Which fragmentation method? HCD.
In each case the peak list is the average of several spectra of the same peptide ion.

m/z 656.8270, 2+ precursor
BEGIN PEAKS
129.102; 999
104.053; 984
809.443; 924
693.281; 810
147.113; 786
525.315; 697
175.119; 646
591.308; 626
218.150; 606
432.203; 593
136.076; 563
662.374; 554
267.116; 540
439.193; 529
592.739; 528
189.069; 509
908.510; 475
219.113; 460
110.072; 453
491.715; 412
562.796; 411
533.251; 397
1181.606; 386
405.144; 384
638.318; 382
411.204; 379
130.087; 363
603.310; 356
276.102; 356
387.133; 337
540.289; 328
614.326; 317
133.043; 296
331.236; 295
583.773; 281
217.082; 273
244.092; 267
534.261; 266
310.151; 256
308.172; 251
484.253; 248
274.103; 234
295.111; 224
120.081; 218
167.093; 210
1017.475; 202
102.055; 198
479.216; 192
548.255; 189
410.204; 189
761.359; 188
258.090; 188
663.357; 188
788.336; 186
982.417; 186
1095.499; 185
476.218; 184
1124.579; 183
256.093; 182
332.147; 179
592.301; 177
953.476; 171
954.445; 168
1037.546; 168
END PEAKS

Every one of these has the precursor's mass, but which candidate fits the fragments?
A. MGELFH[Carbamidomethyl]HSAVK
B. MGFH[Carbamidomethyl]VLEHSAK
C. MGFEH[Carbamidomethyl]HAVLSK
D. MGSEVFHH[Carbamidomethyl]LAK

Pick D, MGSEVFHH[Carbamidomethyl]LAK. In terms of matched b and y ions, the counts are 8 for A, 10 for B, 7 for C and 21 for D.

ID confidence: secure, 98%
Marked peaks:
147.11 → y1 +K
218.15 → y2 +A
331.24 → y3 +L
525.32 → y4 +H[Carbamidomethyl]
662.37 → y5 +H
809.44 → y6 +F
908.51 → y7 +V
1037.55 → y8 +E
1124.58 → y9 +S
562.80 → y9^2
1181.61 → y10 +G
591.31 → y10^2
189.07 → b2 +MG
276.10 → b3 +S
405.14 → b4 +E
788.34 → b7 +VFH
982.42 → b8 +H[Carbamidomethyl]
491.72 → b8^2
1095.50 → b9 +L
548.26 → b9^2
583.77 → b10^2 +A
129.10 → y1-H2O
130.09 → y1-NH3
258.09 → b3-H2O
387.13 → b4-H2O
217.08 → SE internal
256.09 → GSE-H2O internal
274.10 → GSE internal
308.17 → H[Carbamidomethyl]L internal
332.15 → HH[Carbamidomethyl] internal
479.22 → FHH[Carbamidomethyl] internal
592.30 → FHH[Carbamidomethyl]L internal
102.06 → imm(E)
104.05 → imm(M)
110.07 → imm(H)
120.08 → imm(F)